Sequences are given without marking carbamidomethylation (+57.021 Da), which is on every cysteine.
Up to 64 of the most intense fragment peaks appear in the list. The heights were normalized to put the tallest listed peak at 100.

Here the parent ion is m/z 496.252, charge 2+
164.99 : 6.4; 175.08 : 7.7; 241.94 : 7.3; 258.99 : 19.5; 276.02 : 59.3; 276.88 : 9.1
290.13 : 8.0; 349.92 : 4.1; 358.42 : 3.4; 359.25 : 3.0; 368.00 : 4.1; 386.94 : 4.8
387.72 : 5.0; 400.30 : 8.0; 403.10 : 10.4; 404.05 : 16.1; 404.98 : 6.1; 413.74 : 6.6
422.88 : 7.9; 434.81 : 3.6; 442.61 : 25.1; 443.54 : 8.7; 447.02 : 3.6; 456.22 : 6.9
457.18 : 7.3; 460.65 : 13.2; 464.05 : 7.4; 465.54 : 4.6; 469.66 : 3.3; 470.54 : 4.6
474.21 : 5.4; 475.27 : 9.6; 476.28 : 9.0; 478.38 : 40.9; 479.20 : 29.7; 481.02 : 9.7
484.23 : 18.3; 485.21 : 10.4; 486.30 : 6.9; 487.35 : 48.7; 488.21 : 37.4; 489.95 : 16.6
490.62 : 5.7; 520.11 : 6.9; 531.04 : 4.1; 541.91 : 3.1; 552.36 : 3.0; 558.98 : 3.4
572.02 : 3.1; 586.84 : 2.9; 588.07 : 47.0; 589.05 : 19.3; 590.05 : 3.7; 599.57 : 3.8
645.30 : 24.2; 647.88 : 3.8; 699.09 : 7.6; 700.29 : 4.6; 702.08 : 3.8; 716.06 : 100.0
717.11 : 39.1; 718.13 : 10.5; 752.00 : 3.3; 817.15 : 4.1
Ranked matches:
1. FQQGQLDR (99%)
Modified residues: none
Chemical formula: C42H66N14O14
Calculated monoisotopic mass: 990.4883 Da
Bond coverage: 6 of 7
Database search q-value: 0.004
Measured neutral mass: 990.489 Da
Peptide ends: one end was not made by the enzyme
Order taken from the database: F1-Q2
Interpreted peaks: y1 at 175.08, y2 at 290.13, y3 at 403.10, y4 at 531.04, y5 at 588.07, y6 at 716.06, b2 at 276.02, b3 at 404.05, b6 at 702.08, b7 at 817.15, b2-NH3 at 258.99, b3-NH3 at 386.94, b5-NH3 at 572.02, p-H2O++ at 487.35, b3 isotope at 404.98, y6 isotope at 717.11

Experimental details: Enzyme: trypsin. Fragmentation was done with CID. Fragments were measured at unit resolution, so match them within 0.5 m/z.